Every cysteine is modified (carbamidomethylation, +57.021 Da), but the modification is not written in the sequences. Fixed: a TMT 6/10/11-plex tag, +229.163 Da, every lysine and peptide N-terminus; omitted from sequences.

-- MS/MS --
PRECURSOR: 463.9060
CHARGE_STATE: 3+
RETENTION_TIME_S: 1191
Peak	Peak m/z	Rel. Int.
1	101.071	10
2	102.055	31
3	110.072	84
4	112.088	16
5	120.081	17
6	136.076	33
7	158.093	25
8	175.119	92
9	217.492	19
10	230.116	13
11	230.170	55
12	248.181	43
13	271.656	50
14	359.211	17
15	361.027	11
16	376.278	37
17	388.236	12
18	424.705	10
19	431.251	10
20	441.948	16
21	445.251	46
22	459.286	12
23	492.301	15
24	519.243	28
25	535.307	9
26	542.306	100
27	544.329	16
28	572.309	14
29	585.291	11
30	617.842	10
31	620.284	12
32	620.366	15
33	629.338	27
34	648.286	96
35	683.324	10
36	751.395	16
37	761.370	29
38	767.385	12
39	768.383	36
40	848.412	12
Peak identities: 175.12 [y1 +R] | 445.25 [y4 +GVN] | 542.31 [y5 +P] | 271.66 [y5++] | 629.34 [y6 +S] | 359.21 [b1 +E] | 519.24 [b2 +C] | 648.29 [b3 +E] | 761.37 [b4 +L] | 158.09 [y1-NH3] | 102.06 [imm. E] | 112.09 [imm. R-NH3] | 230.17 [tag ion]
Interpretation: ECELSPGVNR
Assignment confidence: almost certain
Mods: only the fixed ones
Calculated monoisotopic mass: 1388.6921 Da
Precursor error: +2.9 ppm
Matched intensity: 54%
Bonds covered: 7 of 9
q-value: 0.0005
Species: Rattus norvegicus
Observed mass: 1388.696 Da
Order not fixed by the main ion series: G7-N9

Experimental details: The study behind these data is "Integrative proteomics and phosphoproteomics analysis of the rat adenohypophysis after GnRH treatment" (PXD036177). In terms of species, the sample is from Rattus norvegicus. Experimental condition: material: adenohypophysis; multiplexed conditions: negative control and GnRH (gonadorelin) treated. The enzyme used for digestion was trypsin. Note that the data were acquired on Q Exactive HF with HCD fragmentation.